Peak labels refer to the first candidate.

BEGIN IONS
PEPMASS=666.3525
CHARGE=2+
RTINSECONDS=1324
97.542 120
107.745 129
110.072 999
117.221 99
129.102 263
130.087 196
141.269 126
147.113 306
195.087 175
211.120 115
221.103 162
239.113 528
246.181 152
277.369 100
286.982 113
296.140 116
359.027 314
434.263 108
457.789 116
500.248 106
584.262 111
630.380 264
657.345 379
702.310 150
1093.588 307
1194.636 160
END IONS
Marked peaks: 110.072 H immonium, 129.102 y1-H2O, 130.087 y1-NH3, 147.113 y1, 211.120 a2, 221.103 b2-H2O, 239.113 b2, 246.181 y2, 434.263 y4, 500.248 b9++, 630.380 y6, 657.345 p-H2O++, 1093.588 y10, 1194.636 y11
Best match: HTTFNTPVTSVK (0.99)
PTMs: none; Elemental formula: C59H94N16O19; Calculated monoisotopic mass: 1330.6881 Da; Bond coverage: 7 of 11; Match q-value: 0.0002; Protein match: FAD/NAD(P)-binding domain-containing protein (ASPBRDRAFT_122078, A0A1L9UNU0); Position in protein: 145-156; Protein's organism: Aspergillus brasiliensis; Stretches of unproven order: T3-T6, P7-V8

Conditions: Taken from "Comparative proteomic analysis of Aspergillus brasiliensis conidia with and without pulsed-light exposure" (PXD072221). Biological source: Aspergillus brasiliensis CBS 101740. Proteolytic enzyme: trypsin. Instrument for these spectra: Q Exactive HF.